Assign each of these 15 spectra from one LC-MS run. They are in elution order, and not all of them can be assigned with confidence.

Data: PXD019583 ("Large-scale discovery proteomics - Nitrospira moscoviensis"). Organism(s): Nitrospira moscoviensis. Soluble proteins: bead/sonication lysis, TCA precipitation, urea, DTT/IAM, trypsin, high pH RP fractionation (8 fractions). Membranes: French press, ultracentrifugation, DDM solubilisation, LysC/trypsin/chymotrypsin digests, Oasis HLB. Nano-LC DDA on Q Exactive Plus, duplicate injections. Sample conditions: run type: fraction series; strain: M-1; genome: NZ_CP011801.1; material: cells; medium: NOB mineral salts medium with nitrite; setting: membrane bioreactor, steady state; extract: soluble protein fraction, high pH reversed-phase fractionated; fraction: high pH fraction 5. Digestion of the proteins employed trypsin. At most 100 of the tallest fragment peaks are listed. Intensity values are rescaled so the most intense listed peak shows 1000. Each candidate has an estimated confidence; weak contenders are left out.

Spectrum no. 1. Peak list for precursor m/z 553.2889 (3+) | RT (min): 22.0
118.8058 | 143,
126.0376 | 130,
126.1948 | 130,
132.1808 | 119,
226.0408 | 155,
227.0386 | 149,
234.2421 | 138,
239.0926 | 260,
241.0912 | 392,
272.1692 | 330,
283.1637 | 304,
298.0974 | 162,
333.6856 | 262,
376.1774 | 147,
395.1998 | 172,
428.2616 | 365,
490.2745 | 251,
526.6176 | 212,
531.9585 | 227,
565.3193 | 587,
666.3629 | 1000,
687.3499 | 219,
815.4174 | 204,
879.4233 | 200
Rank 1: RYVAM[Oxidation]GGQITHK[Formyl]PR
Match probability: 0.90
Also possible: none in contention
Precursor mass error: -4.2 ppm
Residues the ladder does not order: R1-A4, M5-G7, P13-R14
Annotation:
- y(2), 272.1692
- y(4)²⁺, 283.1637
- y(5)²⁺, 333.6856
- b(7)²⁺, 376.1774
- int THK[Formyl], 395.1998
- y(3), 428.2616
- b(4), 490.2745
- precursor-CH4SO³⁺, 531.9585
- y(4), 565.3193
- y(5), 666.3629
- b(7)-CH4SO, 687.3499
- b(8), 879.4233

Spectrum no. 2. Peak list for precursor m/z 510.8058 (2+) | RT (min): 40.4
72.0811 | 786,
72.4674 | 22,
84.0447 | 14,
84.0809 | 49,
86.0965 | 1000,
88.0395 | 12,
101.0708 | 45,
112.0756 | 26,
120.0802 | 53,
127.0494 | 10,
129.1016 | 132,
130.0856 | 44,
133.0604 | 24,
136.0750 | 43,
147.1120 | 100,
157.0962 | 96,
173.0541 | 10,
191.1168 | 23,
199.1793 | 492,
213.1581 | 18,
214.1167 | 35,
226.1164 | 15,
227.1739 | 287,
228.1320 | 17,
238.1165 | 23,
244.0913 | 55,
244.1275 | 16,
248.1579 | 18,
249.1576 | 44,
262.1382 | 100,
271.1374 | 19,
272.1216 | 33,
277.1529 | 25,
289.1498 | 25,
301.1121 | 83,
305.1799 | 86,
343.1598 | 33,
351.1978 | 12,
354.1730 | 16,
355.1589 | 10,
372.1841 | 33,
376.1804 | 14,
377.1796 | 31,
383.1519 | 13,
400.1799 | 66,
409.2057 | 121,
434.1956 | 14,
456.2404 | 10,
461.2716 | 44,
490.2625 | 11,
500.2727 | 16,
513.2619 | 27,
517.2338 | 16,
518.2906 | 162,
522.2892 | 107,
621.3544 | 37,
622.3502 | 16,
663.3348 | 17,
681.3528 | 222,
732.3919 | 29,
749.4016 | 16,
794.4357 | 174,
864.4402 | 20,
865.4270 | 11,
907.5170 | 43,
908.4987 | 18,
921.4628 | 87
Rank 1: ILIYGK[Formyl]GTK
Match probability: 0.90
Also possible: none in contention
Precursor mass error: -4.4 ppm
Residues the ladder does not order: none
Annotation:
- immonium K-NH3, 84.0809
- immonium L/I, 86.0965
- y(1)-H2O, 129.1016
- y(1)-NH3, 130.0856
- immonium Y, 136.0750
- y(1), 147.1120
- a(2), 199.1793
- int GK[Formyl], 214.1167
- b(2), 227.1739
- y(2), 248.1579
- int IY-CO, 249.1576
- int GK[Formyl]G, 271.1374
- int IY, 277.1529
- y(3), 305.1799
- int GK[Formyl]GT, 372.1841
- int YGK[Formyl], 377.1796
- y(4), 461.2716
- int IYGK[Formyl], 490.2625
- y(5), 518.2906
- y(6), 681.3528
- y(7), 794.4357
- y(8), 907.5170

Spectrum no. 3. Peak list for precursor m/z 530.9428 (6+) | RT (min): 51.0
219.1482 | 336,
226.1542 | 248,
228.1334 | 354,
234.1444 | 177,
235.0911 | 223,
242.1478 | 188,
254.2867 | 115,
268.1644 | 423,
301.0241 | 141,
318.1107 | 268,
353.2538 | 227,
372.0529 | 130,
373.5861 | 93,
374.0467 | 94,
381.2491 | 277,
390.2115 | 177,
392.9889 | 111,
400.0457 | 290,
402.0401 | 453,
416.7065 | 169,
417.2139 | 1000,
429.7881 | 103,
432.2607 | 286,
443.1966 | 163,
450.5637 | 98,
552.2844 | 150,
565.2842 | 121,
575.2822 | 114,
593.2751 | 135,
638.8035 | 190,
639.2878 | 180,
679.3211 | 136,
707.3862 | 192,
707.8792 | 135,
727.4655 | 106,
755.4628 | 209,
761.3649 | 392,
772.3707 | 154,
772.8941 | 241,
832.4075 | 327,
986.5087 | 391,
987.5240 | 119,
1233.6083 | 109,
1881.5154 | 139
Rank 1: KFTDKQSETQTVLQMADLKPKPATEESK selected as M+2
Match probability: 0.60
Also possible: none in contention
Annotation:
- y(2), 234.1444
- y(5), 593.2751
- b(11)-H2O²⁺, 638.8035
- y(13)²⁺, 707.3862
- y(7), 761.3649
- y(14)²⁺, 772.8941
- y(9), 986.5087

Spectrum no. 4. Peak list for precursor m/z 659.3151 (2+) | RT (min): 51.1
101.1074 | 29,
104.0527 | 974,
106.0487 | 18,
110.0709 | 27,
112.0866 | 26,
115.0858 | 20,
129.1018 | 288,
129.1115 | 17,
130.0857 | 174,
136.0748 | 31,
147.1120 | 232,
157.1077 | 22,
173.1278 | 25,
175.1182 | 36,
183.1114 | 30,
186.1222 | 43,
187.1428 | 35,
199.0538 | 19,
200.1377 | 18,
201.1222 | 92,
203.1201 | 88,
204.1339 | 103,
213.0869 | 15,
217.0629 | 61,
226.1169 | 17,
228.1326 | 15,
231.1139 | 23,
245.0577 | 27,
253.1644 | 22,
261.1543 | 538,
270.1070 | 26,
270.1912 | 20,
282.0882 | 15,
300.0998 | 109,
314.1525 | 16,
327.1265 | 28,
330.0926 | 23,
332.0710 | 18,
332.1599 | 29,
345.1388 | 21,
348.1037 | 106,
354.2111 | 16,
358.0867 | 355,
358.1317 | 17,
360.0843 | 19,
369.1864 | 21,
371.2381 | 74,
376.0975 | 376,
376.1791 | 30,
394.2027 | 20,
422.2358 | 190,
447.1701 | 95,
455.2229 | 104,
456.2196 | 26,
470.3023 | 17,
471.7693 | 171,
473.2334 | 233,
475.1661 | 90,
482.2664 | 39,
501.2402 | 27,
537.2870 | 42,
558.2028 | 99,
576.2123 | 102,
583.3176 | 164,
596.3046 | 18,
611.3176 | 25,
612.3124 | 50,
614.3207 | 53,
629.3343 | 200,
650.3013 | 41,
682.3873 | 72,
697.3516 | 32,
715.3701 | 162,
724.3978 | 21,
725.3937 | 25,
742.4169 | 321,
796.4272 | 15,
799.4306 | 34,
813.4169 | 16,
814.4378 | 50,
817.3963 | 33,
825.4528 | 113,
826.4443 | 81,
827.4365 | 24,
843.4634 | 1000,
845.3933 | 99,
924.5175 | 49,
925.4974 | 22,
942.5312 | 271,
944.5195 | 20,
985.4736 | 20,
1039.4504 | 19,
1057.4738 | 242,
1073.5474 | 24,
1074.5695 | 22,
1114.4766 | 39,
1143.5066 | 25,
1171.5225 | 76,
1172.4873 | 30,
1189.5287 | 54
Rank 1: C[Pyro-carbamidomethyl]TMVTLRPDGGK
Match probability: 0.75
Also possible: none in contention
Annotation:
- immonium K, 101.1074
- immonium M, 104.0527
- immonium R-NH3, 112.0866
- y(1)-H2O, 129.1018
- immonium R, 129.1115
- y(1)-NH3, 130.0857
- y(1), 147.1120
- int VT-CO, 173.1278
- int VT-H2O, 183.1114
- y(2)-H2O, 186.1222
- int VT, 201.1222
- int MV-CO, 203.1201
- y(2), 204.1339
- int PD, 213.0869
- a(2), 217.0629
- int MV, 231.1139
- b(2), 245.0577
- y(3), 261.1543
- int PDG, 270.1070
- int LR, 270.1912
- int TMV-H2O, 314.1525
- int PDGG, 327.1265
- int TMV, 332.1599
- a(3), 348.1037
- b(3)-H2O, 358.0867
- int RPD, 369.1864
- int TLR, 371.2381
- b(3), 376.0975
- y(4), 376.1791
- y(8)²⁺, 422.2358
- a(4), 447.1701
- y(5)-H2O, 455.2229
- int VTLR, 470.3023
- y(9)²⁺, 471.7693
- y(5), 473.2334
- b(4), 475.1661
- int LRPD, 482.2664
- y(10)²⁺, 537.2870
- b(5)-H2O, 558.2028
- b(5), 576.2123
- y(6)-H2O, 611.3176
- y(6)-NH3, 612.3124
- y(6), 629.3343
- y(7)-NH3, 725.3937
- y(7), 742.4169
- a(7), 817.3963
- y(8)-H2O, 825.4528
- y(8)-NH3, 826.4443
- y(8), 843.4634
- b(7), 845.3933
- y(9)-H2O, 924.5175
- y(9)-NH3, 925.4974
- y(9), 942.5312
- b(9), 1057.4738
- b(11), 1171.5225

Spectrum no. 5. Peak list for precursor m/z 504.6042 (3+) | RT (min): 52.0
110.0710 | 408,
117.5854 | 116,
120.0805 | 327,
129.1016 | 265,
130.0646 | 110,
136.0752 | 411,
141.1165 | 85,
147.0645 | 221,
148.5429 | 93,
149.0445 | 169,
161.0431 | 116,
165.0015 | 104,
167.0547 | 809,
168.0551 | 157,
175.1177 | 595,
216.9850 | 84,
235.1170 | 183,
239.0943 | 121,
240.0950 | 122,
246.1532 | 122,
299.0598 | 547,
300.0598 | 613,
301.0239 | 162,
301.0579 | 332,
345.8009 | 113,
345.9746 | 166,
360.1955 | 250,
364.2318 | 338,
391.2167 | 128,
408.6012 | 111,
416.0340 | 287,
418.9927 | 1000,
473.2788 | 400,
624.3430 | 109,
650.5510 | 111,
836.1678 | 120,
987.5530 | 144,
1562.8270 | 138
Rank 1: LLHPYLDGELNAR selected as M+1
Match probability: 0.99
Also possible: none in contention
Residues the ladder does not order: L1-H3, P4-Y5, L6-E9
Annotation:
- immonium H, 110.0710
- immonium Y, 136.0752
- y(1), 175.1177
- y(2), 246.1532
- y(3), 360.1955
- b(3), 364.2318
- y(4), 473.2788
- b(5), 624.3430

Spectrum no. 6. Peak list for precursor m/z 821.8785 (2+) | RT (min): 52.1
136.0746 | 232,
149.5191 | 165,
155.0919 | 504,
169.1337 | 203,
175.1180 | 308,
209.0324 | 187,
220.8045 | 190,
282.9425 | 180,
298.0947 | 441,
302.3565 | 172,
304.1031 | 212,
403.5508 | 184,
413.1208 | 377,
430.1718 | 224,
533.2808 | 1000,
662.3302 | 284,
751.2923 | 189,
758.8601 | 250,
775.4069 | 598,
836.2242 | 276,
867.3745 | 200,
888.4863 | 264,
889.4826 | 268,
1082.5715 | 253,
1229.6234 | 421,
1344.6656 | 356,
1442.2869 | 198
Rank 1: HC[Carbamidomethyl]DFGHIIEPNFR selected as M+1
Match probability: 0.99
Also possible: none in contention
Residues the ladder does not order: H1-C2, G5-H6, P10-F12
Annotation:
- y(1), 175.1180
- b(2), 298.0947
- b(3), 413.1208
- y(4), 533.2808
- y(5), 662.3302
- y(6), 775.4069
- y(7), 888.4863
- y(7) M+1, 889.4826
- y(9), 1082.5715
- y(10), 1229.6234
- y(11), 1344.6656

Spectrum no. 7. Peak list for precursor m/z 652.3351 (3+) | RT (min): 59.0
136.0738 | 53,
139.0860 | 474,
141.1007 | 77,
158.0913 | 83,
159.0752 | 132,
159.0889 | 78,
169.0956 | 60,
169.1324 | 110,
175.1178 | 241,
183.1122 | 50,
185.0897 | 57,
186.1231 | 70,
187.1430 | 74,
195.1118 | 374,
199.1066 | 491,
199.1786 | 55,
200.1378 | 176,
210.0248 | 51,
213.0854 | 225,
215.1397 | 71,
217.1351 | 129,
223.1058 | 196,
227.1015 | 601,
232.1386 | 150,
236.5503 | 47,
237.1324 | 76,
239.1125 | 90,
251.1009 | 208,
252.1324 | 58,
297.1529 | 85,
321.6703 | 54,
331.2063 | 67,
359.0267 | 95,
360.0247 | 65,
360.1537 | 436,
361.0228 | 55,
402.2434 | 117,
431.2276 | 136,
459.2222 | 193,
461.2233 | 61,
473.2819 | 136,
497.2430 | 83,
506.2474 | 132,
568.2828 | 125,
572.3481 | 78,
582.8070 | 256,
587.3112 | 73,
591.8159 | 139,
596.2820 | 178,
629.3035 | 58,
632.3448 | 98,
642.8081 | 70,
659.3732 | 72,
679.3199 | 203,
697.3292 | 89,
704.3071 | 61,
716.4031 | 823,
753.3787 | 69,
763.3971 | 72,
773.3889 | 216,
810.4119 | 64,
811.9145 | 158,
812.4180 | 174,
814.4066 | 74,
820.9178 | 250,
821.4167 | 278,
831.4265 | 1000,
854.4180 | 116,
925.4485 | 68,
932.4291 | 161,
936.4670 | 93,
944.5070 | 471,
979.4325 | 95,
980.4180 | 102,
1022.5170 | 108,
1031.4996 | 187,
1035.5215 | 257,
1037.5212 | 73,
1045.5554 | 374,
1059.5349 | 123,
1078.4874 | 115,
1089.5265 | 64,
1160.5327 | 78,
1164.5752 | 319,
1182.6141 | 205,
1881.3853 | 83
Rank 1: DAKPDFVHTLN[Deamidated]GSGLAVGR
Match probability: 0.99
Also possible: none in contention
Precursor mass error: -3.8 ppm
Residues the ladder does not order: D1-K3, P4-V7, G14-L15
Annotation:
- y(1)-NH3, 158.0913
- a(2), 159.0752
- y(1), 175.1178
- y(2), 232.1386
- b(3)-H2O, 297.1529
- y(3), 331.2063
- int PDF, 360.1537
- y(4), 402.2434
- int PDFV, 459.2222
- b(9)-H2O²⁺, 497.2430
- b(9)²⁺, 506.2474
- y(6), 572.3481
- y(12)-H2O²⁺, 582.8070
- y(12)²⁺, 591.8159
- int PDFVH, 596.2820
- y(13)-H2O²⁺, 632.3448
- y(7), 659.3732
- int PDFVHT, 697.3292
- y(8), 716.4031
- y(16)-H2O²⁺, 811.9145
- y(16)-H2O²⁺ M+1, 812.4180
- y(9)-NH3, 814.4066
- y(16)²⁺, 820.9178
- y(16)²⁺ M+1, 821.4167
- y(9), 831.4265
- y(10), 944.5070
- y(11), 1045.5554
- y(12), 1182.6141

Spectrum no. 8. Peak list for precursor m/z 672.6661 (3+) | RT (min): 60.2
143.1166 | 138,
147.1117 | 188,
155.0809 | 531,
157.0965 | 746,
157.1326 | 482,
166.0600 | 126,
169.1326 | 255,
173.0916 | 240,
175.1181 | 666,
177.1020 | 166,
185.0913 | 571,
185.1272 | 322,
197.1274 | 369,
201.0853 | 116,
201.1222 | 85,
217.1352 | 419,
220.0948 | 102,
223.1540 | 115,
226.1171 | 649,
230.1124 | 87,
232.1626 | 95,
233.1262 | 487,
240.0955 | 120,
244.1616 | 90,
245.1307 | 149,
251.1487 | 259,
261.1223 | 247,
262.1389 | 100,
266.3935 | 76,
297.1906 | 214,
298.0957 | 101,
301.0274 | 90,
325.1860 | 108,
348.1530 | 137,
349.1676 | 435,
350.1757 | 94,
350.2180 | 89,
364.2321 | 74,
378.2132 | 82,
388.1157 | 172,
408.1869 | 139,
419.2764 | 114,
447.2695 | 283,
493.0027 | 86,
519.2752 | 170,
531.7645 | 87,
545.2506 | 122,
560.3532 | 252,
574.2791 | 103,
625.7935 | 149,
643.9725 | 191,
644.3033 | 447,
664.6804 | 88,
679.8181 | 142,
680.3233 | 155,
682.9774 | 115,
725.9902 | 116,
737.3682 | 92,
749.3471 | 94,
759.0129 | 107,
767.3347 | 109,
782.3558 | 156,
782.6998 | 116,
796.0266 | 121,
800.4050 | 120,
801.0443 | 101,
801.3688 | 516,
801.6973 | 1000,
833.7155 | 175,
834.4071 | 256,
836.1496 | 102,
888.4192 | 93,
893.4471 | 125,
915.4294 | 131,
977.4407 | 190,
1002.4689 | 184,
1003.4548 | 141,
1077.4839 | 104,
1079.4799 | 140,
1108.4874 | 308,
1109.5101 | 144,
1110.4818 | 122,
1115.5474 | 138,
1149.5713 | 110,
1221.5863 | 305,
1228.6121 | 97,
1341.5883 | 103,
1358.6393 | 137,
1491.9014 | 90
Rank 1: SPYPVIHLMSDQQAVSDK selected as M+1
Match probability: 0.99
Also possible: none in contention
Residues the ladder does not order: S1-P2, P4-I6, S10-Q13, A14-V15
Annotation:
- y(1), 147.1117
- a(2), 157.0965
- b(2), 185.0913
- y(2), 262.1389
- b(3), 348.1530
- y(3), 349.1676
- y(5), 519.2752
- y(12)²⁺, 679.8181
- y(12)²⁺ M+1, 680.3233
- y(9), 977.4407
- y(10), 1108.4874
- y(11), 1221.5863
- y(12)-NH3, 1341.5883
- y(12), 1358.6393

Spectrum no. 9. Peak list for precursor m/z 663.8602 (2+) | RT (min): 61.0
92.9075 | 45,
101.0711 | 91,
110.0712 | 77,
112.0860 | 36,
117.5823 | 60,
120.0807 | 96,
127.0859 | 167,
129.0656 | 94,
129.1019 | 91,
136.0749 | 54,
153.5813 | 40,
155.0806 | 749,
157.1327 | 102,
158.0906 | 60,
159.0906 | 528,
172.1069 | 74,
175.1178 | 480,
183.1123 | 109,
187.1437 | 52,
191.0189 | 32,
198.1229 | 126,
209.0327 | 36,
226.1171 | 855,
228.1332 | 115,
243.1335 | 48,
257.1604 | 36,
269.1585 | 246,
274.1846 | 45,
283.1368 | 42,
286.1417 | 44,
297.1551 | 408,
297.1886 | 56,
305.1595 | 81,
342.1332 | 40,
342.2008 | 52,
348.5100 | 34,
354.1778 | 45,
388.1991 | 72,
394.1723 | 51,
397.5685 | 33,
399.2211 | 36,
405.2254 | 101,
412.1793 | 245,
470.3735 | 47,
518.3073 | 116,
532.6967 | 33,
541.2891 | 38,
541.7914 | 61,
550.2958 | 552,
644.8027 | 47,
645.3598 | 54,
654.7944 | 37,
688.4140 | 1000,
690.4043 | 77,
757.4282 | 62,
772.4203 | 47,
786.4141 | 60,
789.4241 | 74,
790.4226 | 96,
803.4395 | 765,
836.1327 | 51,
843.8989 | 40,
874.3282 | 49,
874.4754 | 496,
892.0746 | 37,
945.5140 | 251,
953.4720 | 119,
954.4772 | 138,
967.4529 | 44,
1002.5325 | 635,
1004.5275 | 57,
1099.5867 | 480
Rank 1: GAVPGAAN[Deamidated]GLIMVR
Match probability: 0.99
Also possible: none in contention
Precursor mass error: -5.1 ppm
Residues the ladder does not order: G1-A2, G9-L10
Annotation:
- a(2), 101.0711
- immonium R-NH3, 112.0860
- int PG-CO, 127.0859
- b(2), 129.0656
- int PG, 155.0806
- y(1)-NH3, 158.0906
- y(1), 175.1178
- int PGA, 226.1171
- b(3), 228.1332
- y(2)-NH3, 257.1604
- y(2), 274.1846
- int PGAA, 297.1551
- y(3)-NH3, 388.1991
- int N[Deamidated]GLI, 399.2211
- y(3), 405.2254
- int PGAAN[Deamidated], 412.1793
- y(4), 518.3073
- y(11)²⁺, 550.2958
- y(6), 688.4140
- y(7)-NH3, 786.4141
- y(7), 803.4395
- y(8), 874.4754
- y(9), 945.5140
- y(10), 1002.5325
- y(11), 1099.5867

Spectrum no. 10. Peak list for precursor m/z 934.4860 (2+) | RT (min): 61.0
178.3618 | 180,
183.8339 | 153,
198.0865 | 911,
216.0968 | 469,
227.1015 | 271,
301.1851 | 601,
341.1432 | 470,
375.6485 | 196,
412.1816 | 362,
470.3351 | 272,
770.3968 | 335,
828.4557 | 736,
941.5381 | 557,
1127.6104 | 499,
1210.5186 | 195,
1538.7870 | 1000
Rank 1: ASGLPENAWIAVERPEK selected as M+1
Match probability: 0.90
Also possible: none in contention
Residues the ladder does not order: A1-G3, P5-A8, A11-K17
Annotation:
- b(3)-H2O, 198.0865
- b(3), 216.0968
- int PE, 227.1015
- int PEN, 341.1432
- int PENA, 412.1816
- y(7), 828.4557
- y(8), 941.5381
- y(9), 1127.6104
- y(13), 1538.7870

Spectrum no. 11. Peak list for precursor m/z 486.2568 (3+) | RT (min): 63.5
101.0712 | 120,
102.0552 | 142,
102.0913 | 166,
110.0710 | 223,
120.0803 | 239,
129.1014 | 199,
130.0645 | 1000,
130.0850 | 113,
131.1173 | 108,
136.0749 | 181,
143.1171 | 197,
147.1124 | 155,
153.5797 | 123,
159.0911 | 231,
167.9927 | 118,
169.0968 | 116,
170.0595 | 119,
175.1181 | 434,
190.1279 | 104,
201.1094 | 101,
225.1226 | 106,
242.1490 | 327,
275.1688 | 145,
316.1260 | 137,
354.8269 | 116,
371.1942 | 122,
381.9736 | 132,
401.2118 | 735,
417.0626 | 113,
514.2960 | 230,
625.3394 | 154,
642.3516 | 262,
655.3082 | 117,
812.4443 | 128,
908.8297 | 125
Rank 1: LQSWEAVQIPER selected as M+1
Match probability: 0.90
Also possible: none in contention
Residues the ladder does not order: L1-Q2, S3-V7, P10-E11
Annotation:
- immonium Q, 101.0712
- immonium E, 102.0552
- immonium W, 159.0911
- y(1), 175.1181
- y(3)²⁺, 201.1094
- b(2)-NH3, 225.1226
- b(2), 242.1490
- y(3), 401.2118
- y(4), 514.2960
- y(5), 642.3516

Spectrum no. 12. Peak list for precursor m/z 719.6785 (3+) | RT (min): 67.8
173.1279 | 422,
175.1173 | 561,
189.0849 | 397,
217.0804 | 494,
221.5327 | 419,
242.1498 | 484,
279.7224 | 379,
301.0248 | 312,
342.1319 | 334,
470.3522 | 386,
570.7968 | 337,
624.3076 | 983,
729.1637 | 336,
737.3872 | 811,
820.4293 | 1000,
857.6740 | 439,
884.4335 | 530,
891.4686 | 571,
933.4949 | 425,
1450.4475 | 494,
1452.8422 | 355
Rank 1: SETEQAISLGNAAM[Oxidation]LNTAYR selected as M+1
Match probability: 0.90
Also possible: none in contention
Residues the ladder does not order: S1-E2, T3-A13, N16-Y19
Annotation:
- y(1), 175.1173
- a(2), 189.0849
- b(2), 217.0804
- y(5), 624.3076
- y(6), 737.3872
- y(7)-CH4SO, 820.4293
- y(7), 884.4335

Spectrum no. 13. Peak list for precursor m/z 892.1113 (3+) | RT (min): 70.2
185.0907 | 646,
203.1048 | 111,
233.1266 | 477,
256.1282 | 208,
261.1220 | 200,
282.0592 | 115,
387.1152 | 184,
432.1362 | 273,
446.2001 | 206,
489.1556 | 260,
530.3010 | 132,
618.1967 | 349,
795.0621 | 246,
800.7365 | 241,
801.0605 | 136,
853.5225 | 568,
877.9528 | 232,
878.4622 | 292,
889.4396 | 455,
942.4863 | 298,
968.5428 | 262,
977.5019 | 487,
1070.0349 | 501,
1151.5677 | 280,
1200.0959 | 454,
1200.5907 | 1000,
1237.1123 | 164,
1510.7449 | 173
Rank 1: TTAPYGQAQGIVREPVDC[Carbamidomethyl]APC[Carbamidomethyl]LLR selected as M+2
Match probability: 0.90
Also possible: none in contention
Residues the ladder does not order: G6-Q7, A8-Q9, G10-E14, P15-D17, C18-R24
Annotation:
- b(2)-H2O, 185.0907
- b(2), 203.1048
- int PY-CO, 233.1266
- b(3)-H2O, 256.1282
- int PY, 261.1220
- int PYGQ, 446.2001
- int C[Carbamidomethyl]APC[Carbamidomethyl], 489.1556
- y(15)²⁺, 877.9528
- y(15)²⁺ M+1, 878.4622
- y(7), 889.4396
- y(17)²⁺, 977.5019
- y(19)²⁺, 1070.0349
- y(20)²⁺, 1151.5677
- y(21)²⁺, 1200.0959
- y(10), 1200.5907

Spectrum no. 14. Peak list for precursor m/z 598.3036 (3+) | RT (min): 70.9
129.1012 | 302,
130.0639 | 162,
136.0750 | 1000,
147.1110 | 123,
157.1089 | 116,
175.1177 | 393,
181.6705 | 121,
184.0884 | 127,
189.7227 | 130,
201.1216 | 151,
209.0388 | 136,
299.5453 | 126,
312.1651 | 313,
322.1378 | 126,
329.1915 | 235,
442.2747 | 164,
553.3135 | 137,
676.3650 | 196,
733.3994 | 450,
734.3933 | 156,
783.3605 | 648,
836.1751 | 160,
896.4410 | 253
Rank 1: ERGEPVDLYGSFLPGR selected as M+1
Match probability: 0.90
Also possible: none in contention
Residues the ladder does not order: E1-D7, G10-F12, P14-G15
Annotation:
- immonium Y, 136.0750
- y(1)-H2O, 157.1089
- y(1), 175.1177
- y(3)-NH3, 312.1651
- y(3), 329.1915
- y(4), 442.2747
- y(7), 733.3994
- b(7), 783.3605
- b(8), 896.4410

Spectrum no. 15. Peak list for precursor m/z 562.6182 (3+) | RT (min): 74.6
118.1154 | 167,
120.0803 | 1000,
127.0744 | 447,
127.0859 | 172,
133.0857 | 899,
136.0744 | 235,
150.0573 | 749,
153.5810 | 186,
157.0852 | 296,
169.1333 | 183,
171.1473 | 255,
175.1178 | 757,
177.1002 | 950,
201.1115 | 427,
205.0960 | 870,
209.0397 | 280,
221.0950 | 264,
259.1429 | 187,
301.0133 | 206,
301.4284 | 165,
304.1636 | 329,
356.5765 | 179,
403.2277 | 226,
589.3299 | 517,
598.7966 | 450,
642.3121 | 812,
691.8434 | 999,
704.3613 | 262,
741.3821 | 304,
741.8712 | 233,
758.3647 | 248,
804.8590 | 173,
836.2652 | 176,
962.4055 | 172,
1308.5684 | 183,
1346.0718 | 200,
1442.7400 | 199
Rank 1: GFVVSGGTAALDSVVER with a sodium ion in place of a proton (+21.982 Da) (unlocalised)
Match probability: 0.40
Also possible: none in contention
Annotation:
- immonium F, 120.0803
- y(1), 175.1178
- a(2), 177.1002
- b(2), 205.0960
- b(3), 304.1636
- b(4), 403.2277
- y(5), 589.3299
- y(12)²⁺, 598.7966
- y(13)²⁺, 642.3121
- y(14)²⁺, 691.8434
- y(15)²⁺, 741.3821
- b(9)-H2O, 758.3647